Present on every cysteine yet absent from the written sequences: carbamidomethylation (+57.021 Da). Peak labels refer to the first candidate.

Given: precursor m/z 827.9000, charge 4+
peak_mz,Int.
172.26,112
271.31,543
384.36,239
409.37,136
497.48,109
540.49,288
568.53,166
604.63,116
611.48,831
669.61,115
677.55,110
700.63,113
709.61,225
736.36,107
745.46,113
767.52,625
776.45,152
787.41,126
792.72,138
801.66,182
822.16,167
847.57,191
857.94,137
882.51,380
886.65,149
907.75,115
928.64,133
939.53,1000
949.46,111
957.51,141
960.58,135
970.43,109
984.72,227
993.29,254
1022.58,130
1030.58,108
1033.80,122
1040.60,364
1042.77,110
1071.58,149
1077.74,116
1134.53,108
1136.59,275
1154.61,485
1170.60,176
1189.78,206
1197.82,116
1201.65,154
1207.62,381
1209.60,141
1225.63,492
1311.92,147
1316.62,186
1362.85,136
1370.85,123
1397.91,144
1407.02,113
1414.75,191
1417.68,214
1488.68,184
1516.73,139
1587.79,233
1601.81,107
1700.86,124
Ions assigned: y3 (409.37), y5 (611.48), y7 (767.52), y8 (882.51), y9 (939.53), y10 (1040.60), y11 (1154.61), y12 (1225.63), y28++ (1407.02), b2 (172.26), b3 (271.31), b4 (384.36), b5 (497.48), b6 (568.53), b7 (669.61), b19++ (957.51), b20++ (993.29), b21++ (1042.77), y10-H2O (1022.58), y11-H2O (1136.59), y12-H2O (1207.62), y17-H2O++ (847.57), y26-H2O++ (1311.92), y28-H2O++ (1397.91), b21-H2O++ (1033.80), a10 (886.65), y4 or a6 (540.49)
Ranked matches:
- NGVILATGGMGQVFDHTTNAVANTGDGVAMAYR 0.99
Elemental formula: C140H222N42O47S2 | Theoretical neutral mass: 3307.5714 Da | Intensity explained: 60% | Bonds covered: 16 of 32 | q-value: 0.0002

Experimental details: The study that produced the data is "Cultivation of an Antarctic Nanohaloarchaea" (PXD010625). Experimental condition: run type: fraction series; organism: Candidatus Nanohaloarchaeum antarcticus with Halorubrum lacusprofundi (enrichment co-culture); material: cells (whole cell protein extract); extract: SDS-PAGE gel slice, in-gel trypsin digest; fraction: gel slice 52-95 kDa. Proteins were subjected to digestion with trypsin. Run on Orbitrap Fusion Lumos. The fragment scans are low resolution (about ±0.5 m/z).